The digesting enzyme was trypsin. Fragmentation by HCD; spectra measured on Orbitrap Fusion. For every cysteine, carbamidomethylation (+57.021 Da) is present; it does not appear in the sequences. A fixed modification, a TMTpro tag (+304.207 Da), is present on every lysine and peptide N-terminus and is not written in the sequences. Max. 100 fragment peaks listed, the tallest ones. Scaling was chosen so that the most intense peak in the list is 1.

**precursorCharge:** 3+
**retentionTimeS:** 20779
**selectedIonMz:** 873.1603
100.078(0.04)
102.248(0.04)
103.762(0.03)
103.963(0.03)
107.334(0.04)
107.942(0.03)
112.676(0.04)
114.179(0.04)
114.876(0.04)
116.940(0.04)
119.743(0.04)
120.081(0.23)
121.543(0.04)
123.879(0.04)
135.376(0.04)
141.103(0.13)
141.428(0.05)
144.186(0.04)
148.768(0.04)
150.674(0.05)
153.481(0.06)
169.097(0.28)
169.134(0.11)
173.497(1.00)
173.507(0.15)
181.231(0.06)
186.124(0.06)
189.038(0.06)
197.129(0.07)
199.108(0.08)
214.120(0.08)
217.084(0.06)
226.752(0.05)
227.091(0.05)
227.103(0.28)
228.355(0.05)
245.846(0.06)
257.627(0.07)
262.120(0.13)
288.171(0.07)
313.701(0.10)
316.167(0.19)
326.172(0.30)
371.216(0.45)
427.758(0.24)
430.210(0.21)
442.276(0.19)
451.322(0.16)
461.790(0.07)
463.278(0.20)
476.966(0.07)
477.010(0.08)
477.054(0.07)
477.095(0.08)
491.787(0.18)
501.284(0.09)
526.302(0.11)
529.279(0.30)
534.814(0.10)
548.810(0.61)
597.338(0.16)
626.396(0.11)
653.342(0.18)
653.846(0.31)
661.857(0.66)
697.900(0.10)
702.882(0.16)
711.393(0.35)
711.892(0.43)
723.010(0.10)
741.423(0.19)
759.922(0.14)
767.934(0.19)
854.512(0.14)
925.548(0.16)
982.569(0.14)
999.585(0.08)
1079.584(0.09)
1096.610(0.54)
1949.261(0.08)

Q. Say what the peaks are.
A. 442.276: b1 | 626.396: b3 | 313.701: b3^2 | 741.423: b4 | 371.216: b4^2 | 854.512: b5 | 427.758: b5^2 | 925.548: b6 | 463.278: b6^2 | 982.569: b7 | 491.787: b7^2 | 1096.610: b8 | 548.810: b8^2 | 597.338: b9^2 | 661.857: b10^2 | 711.393: b11^2 | 767.934: b12^2 | 1079.584: b8-NH3 | 653.342: b10-NH3^2 | 702.882: b11-NH3^2 | 141.103: internal PA-CO | 169.097: internal PA | 169.134: internal PV-CO | 186.124: internal NV-CO | 197.129: internal PV | 199.108: internal PE-CO | 214.120: internal NV | 227.103: internal PE | 262.120: internal FN | 316.167: internal PAF | 326.172: internal PEV | 430.210: internal PAFN | 529.279: internal PAFNV | 120.081: imm. F | 711.892: b11^2 M+1

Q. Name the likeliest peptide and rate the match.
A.
1. HIADLAGNPEVILPVPAFNVIN | almost certain

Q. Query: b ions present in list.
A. b1, b3, b4, b5, b6, b7, b8, b9, b10, b11 and b12.